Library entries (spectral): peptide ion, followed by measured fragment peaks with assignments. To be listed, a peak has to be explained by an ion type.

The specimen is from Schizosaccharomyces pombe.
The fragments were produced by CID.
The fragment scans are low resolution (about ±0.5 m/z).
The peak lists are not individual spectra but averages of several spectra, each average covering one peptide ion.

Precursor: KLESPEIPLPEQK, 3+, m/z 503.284
275.20	5	y2
356.30	100	y6++
371.30	2	b3
399.50	24	b7++
412.70	8	y7++
447.80	9	b8++
614.30	5	y5
625.00	13	y11-H2O++
684.40	33	b6
685.40	9	b6 M+1
711.30	50	y6
712.40	21	y6 M+1
797.30	52	b7
798.40	14	b7 M+1
Estimated probability: 0.99

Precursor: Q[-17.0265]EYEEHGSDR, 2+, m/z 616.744
286.20	6	y5++
377.20	6	y3
404.20	14	b3
434.30	79	y4
435.30	9	y4 M+1
497.00	29	y8++
571.40	78	y5
607.60	100	precursor-H2O++
700.30	43	y6
799.40	34	b6
800.50	18	b6 M+1
829.50	9	y7
856.50	6	b7
1040.50	6	b9-H2O
1058.40	29	b9
1059.40	14	b9 M+1
Estimated probability: 0.99

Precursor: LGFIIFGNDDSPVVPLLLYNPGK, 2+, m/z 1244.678
415.30	3	y4
431.30	3	b4
578.40	7	y5
691.50	13	b6 or y6
804.50	7	y7
862.60	1	b8
973.10	3	y18++
977.40	3	b9
996.40	5	y9-H2O
1014.50	100	y9
1015.50	29	y9 M+1
1029.40	3	y19++
1092.40	5	b10
1113.70	17	y10
1161.70	5	b11-H2O
1179.40	7	b11
1309.80	28	y12
1310.70	13	y12 M+1
1375.60	8	b13
1396.70	17	y13
1456.70	11	b14-H2O
1457.70	19	b14-NH3
1458.60	6	b14-NH3 M+1
1474.70	36	b14
1475.80	17	b14 M+1
1511.70	10	y14
1512.60	4	y14 M+1
1626.70	5	y15
1627.70	4	y15 M+1
1684.90	5	b16
1740.70	4	y16
1797.80	22	y17 or b17
1894.00	4	b18-NH3
1910.90	6	b18
1911.90	6	b18 M+1
1945.20	13	y18
Estimated probability: 0.99